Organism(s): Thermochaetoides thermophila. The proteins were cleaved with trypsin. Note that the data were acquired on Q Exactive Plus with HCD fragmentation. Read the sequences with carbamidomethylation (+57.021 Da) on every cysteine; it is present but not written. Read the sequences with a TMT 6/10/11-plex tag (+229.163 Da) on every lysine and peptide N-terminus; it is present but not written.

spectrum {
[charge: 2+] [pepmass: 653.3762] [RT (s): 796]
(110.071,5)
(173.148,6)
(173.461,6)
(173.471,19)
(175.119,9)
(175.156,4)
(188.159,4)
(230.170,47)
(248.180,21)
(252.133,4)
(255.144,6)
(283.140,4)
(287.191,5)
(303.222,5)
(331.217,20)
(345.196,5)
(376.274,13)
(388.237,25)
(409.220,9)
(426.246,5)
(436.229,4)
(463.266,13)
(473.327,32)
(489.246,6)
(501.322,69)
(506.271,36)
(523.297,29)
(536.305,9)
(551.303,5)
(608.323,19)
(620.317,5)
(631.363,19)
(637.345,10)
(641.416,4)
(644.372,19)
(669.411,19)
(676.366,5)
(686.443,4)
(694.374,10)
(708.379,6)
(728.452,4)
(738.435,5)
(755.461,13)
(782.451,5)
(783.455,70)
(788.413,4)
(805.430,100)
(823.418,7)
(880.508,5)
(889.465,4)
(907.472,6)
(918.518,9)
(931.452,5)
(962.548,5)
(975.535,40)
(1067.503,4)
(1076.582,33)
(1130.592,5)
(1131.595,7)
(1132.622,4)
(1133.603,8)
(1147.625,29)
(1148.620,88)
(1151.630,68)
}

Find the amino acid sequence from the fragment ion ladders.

With m/z 653.3762 and charge 2+, the precursor has a neutral mass of 1304.738 Da.

y-ion series, C-terminus onward, starting at 19.018 (water plus a proton):
y1 175.119: +156.101 = R
y 426.246: +251.127 = a gap of unknown composition
y 523.297: +97.051 = P
y 637.345: +114.048 = N
y 708.379: +71.034 = A
y 805.430: +97.051 = P
y 918.518: +113.088 = L/I
y 975.535: +57.017 = G
Last y ion to whole peptide (MH+): 330.21 = T with the terminal +229.16

b ladder from the N-terminus, baseline proton = 1.007:
b1 331.217: +330.210 = T with the terminal +229.16
b2 388.237: +57.020 = G
b3 501.322: +113.085 = L/I
b5 669.411: +168.089 = tentatively A + P, order unknown
b6 783.455: +114.044 = N
b7 880.508: +97.053 = P

Partial sequence: TGLPANP{251.127}R. Mass does not tell L from I, so L stands for either.

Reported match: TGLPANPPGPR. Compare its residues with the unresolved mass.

The gap of 251.127 is PGP, calculated 251.127.
Whole peptide: calculated 1304.740 Da, measured 1304.738.

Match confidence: 0.99
Peak annotations: 175.119 is y1; 426.246 is y4; 523.297 is y5; 637.345 is y6; 708.379 is y7; 805.430 is y8; 918.518 is y9; 975.535 is y10; 331.217 is b1; 388.237 is b2; 501.322 is b3; 669.411 is b5; 783.455 is b6; 880.508 is b7; 255.144 is y2-17; 409.220 is y4-17; 506.271 is y5-17; 620.317 is y6-17; 303.222 is a1; 473.327 is a3; 641.416 is a5; 755.461 is a6; 644.372 is precursor-18^2; 252.133 is int PPG; 283.140 is int PAN; 230.170 is intact tag